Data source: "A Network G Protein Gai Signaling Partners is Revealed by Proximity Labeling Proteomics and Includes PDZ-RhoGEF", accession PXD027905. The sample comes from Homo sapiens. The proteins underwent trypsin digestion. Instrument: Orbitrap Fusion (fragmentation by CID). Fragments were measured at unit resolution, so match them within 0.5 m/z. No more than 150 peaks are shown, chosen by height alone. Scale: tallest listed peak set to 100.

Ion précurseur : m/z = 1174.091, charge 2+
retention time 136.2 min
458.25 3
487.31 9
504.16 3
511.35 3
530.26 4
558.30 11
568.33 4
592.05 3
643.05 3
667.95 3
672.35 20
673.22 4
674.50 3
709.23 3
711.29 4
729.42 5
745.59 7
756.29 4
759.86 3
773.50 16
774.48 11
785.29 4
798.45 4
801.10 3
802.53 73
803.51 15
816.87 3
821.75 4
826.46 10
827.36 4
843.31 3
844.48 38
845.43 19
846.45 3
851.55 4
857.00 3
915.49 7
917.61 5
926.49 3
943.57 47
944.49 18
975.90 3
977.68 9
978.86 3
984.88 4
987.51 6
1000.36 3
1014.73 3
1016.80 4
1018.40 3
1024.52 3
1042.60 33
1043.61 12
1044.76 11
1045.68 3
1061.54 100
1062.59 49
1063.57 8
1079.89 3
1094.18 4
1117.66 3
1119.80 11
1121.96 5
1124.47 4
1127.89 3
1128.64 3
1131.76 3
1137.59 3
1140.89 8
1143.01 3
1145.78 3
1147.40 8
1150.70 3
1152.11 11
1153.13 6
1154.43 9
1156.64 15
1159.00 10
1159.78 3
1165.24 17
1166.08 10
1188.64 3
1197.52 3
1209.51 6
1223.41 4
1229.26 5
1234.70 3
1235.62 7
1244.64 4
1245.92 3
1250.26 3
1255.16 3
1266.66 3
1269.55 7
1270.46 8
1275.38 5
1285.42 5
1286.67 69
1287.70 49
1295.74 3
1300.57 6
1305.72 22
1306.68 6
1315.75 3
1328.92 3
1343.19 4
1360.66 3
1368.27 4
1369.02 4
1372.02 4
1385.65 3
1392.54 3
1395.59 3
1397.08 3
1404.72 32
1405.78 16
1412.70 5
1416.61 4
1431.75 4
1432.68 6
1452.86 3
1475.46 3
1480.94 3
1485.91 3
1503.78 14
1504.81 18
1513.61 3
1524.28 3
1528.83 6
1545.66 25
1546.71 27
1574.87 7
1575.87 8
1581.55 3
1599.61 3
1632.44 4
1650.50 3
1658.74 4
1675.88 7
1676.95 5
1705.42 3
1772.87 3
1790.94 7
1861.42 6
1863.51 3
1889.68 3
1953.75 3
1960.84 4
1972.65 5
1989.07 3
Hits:
1. [TMT6plex]-EQANTAVVEDGSDC[Carbamidomethyl]LAAVLR [high]
PTMs: a TMT 6/10/11-plex tag on the N-terminus and carbamidomethylation on C14
Molecular formula: C94[13C]4H164N27[15N]O36S
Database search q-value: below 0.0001
Taxon: Homo sapiens
Identified fragments:
* 458.25 = y4
* 802.53 = y7
* 917.61 = y8
* 1061.54 = y10
* 1305.72 = y12
* 1404.72 = y13
* 1503.78 = y14
* 1574.87 = y15
* 1675.88 = y16
* 1989.07 = y19
* 487.31 = b2
* 558.30 = b3
* 672.35 = b4
* 773.50 = b5
* 844.48 = b6
* 943.57 = b7
* 1042.60 = b8
* 1286.67 = b10
* 1545.66 = b13
* 511.35 = y5-H2O
* 987.51 = y9-NH3
* 1772.87 = y17-NH3
* 826.46 = b6-H2O
* 926.49 = b7-NH3
* 1024.52 = b8-H2O
* 1269.55 = b10-NH3
* 1412.70 = b12-H2O
* 1528.83 = b13-NH3
* 530.26 = a3
* 915.49 = a7
* 1315.75 = a11
* 1165.24 = prec-H2O++
* 673.22 = b4 iso1
* 803.51 = y7 iso1
* 845.43 = b6 iso1
* 944.49 = b7 iso1
* 1062.59 = y10 iso1
* 1287.70 = b10 iso1
* 1306.68 = y12 iso1
* 1405.78 = y13 iso1
* 1546.71 = b13 iso1
* 1575.87 = y15 iso1
* 1676.95 = y16 iso1